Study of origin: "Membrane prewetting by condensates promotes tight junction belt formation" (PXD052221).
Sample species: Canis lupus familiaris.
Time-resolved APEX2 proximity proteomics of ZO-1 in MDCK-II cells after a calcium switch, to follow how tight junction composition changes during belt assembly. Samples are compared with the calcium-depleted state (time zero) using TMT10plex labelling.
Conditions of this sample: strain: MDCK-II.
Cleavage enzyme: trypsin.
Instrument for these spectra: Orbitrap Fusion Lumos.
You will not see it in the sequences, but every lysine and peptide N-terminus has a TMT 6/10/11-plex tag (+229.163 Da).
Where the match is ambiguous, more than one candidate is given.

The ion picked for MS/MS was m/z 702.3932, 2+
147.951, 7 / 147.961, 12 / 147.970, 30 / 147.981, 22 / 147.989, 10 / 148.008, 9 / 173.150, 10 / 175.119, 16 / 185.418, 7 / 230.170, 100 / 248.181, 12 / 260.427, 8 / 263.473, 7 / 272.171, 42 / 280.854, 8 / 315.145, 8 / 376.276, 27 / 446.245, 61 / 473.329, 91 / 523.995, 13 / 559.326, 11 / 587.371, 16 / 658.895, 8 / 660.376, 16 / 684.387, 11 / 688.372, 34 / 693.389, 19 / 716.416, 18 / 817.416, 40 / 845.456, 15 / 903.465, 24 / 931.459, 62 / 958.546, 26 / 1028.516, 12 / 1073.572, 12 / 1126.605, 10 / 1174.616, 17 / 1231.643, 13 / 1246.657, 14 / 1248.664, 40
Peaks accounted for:
| m/z | ion |
|---|---|
| 230.170 | whole tag |
| 376.276 | y(1) |
| 446.245 | b(2) |
| 473.329 | y(2) |
| 559.326 | b(3) |
| 587.371 | y(3) |
| 660.376 | a(4) |
| 688.372 | b(4) |
| 693.389 | precursor-18^2+ |
| 716.416 | y(4) |
| 817.416 | b(5) |
| 845.456 | y(5) |
| 903.465 | a(6) |
| 931.459 | b(6) |
| 958.546 | y(6) |
| 1028.516 | b(7) |
| 1073.572 | y(7) |
What it could be: {"TDLEENPK": "confident"}
Modifications: only the fixed ones; Calculated monoisotopic mass: 1402.7710 Da; Precursor error: +0.6 ppm; Intensity explained: 64%; Cleavages seen: 7 of 7; Order not fixed by the main ion series: none